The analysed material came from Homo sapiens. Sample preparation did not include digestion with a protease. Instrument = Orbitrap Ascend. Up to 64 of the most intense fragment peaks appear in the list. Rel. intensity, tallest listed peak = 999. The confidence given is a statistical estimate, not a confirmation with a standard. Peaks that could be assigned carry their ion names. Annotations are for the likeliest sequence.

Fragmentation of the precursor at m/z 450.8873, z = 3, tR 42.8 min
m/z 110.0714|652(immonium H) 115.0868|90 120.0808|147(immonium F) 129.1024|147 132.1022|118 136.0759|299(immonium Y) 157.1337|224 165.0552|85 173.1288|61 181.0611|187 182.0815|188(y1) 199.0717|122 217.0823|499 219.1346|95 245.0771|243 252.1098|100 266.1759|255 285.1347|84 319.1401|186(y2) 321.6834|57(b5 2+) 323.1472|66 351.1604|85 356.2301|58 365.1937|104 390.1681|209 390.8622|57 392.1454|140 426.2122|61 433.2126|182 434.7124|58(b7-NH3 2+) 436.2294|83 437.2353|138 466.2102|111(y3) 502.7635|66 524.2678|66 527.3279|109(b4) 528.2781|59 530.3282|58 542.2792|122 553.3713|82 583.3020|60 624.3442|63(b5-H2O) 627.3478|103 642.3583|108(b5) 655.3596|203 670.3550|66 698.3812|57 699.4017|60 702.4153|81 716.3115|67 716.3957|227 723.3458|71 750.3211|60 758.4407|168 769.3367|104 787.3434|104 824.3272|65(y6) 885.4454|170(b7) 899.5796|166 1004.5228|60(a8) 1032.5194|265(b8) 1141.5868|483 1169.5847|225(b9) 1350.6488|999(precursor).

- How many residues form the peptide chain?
  It has 10 residues.

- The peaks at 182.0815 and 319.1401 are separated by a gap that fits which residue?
  The step is 137.0586; histidine (H) has residue mass 137.0589 and matches it.

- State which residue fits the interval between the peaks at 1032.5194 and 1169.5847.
  The gap amounts to 137.0653; the matching residue is histidine (H) at residue mass 137.0589.

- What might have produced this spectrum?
  RKIEDNEFHY (prob. 0.99)

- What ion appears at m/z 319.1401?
  What appears at m/z 319.1401 is y2, namely the last 2 residues (HY), charge 1+.

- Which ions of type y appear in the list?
  y1, y2, y3 and y6.